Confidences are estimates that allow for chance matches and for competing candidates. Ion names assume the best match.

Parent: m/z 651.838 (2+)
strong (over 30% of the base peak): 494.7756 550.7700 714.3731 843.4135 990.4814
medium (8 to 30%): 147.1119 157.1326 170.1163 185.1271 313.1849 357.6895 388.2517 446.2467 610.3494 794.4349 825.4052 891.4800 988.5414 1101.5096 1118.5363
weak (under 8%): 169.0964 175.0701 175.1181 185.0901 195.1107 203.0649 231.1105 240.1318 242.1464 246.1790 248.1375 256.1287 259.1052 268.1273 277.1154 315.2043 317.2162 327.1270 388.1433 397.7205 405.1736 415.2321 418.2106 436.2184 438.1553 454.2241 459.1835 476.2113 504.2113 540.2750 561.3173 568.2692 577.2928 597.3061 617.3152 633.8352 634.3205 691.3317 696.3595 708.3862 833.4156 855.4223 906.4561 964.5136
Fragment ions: {"147.1119": "y1", "157.1326": "a2", "185.1271": "b2", "242.1464": "internal-LQ", "259.1052": "internal-FE-H2O", "277.1154": "internal-FE", "313.1849": "b3", "317.2162": "y3", "327.1270": "internal-PND", "357.6895": "y7²⁺", "388.2517": "y4", "405.1736": "internal-QFE", "550.7700": "y10-H2O²⁺", "568.2692": "internal-PNDAGI", "617.3152": "y6", "696.3595": "y7-H2O", "714.3731": "y7", "825.4052": "y8-H2O", "843.4135": "y8", "990.4814": "y9", "1101.5096": "y10-NH3", "1118.5363": "y10"}
Candidate: ALQFEPNDAGIK (confidence 99%)
Mods: none; Chemical formula: C58H91N15O19; Cleavages seen: 8 of 11; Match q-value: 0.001

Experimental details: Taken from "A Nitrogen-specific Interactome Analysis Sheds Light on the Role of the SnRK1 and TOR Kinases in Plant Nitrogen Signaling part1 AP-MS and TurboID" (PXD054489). This one is from Arabidopsis thaliana. Conditions of this sample: strain: PSB-D cell culture; material: cell suspension culture cells. Cleavage enzyme: trypsin. Mass spectrometer: Q Exactive.